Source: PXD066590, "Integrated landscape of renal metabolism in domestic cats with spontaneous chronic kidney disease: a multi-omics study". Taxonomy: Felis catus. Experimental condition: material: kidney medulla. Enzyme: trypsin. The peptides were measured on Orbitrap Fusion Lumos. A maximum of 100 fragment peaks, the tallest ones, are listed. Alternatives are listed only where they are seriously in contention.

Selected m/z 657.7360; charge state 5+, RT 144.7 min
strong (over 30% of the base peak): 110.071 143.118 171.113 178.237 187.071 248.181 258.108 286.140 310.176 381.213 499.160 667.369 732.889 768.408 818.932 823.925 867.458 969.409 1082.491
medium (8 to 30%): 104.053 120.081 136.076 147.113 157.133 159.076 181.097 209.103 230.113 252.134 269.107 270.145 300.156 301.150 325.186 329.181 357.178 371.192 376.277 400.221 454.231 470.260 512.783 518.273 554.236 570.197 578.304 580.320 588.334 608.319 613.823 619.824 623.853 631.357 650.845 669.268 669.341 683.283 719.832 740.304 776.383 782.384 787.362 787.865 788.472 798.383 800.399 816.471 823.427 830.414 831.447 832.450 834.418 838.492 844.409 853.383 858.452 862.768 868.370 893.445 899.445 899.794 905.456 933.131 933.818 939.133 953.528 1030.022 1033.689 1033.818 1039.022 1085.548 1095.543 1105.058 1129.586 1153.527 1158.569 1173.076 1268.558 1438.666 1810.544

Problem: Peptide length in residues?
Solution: A total of 29 residues.

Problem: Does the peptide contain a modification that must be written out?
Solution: Yes, it bears a TMT 6/10/11-plex tag on K29.

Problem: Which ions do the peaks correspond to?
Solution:
m/z 376.277: y1+ +K(tmt)
m/z 588.334: y8++
m/z 623.853: y9++ +A
m/z 667.369: y10++ +S
m/z 732.889: y11++ +M
m/z 768.408: y12++ +A
m/z 818.932: y13++ +T
m/z 867.458: y14++ +P
m/z 1039.022: y17++ +DDL
m/z 1173.076: y19++ +HM
m/z 782.384: y19+++
m/z 862.768: y22+++ +AVA
m/z 905.456: y23+++ +Q
m/z 939.133: y24+++ +T
m/z 171.113: b2+ +VA
m/z 286.140: b3+ +D
m/z 357.178: b4+ +A
m/z 470.260: b5+ +L
m/z 1438.666: b14+
m/z 719.832: b14++
m/z 776.383: b15++ +L
m/z 858.452: y14-H2O++
m/z 1030.022: y17-H2O++
m/z 1095.543: y18-H2O++
m/z 143.118: a2+
m/z 329.181: a4+
m/z 252.134: internal PTA-H2O
m/z 258.108: internal ADA
m/z 270.145: internal PTA
m/z 300.156: internal DAL
m/z 301.150: internal TQA
m/z 371.192: internal ADAL
m/z 400.221: internal TQAV
m/z 499.160: internal HMDD
m/z 104.053: M immonium
m/z 110.071: H immonium
m/z 136.076: Y immonium

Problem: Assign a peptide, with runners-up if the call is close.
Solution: VADALTQAVAHMDDLPTAMSALSDLHAYK(tmt)
Probability: 0.99

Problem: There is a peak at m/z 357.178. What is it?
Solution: You are looking at b4+ at m/z 357.178, which corresponds to the first 4 residues (VADA), charge 1+.

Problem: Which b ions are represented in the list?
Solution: b2, b3, b4, b5, b14 and b15.

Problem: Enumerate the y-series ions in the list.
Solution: y1, y8, y9, y10, y11, y12, y13, y14, y17, y19, y22, y23 and y24.

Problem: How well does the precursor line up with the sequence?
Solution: The m/z should be 657.7357 in theory, so the error is +0.5 ppm.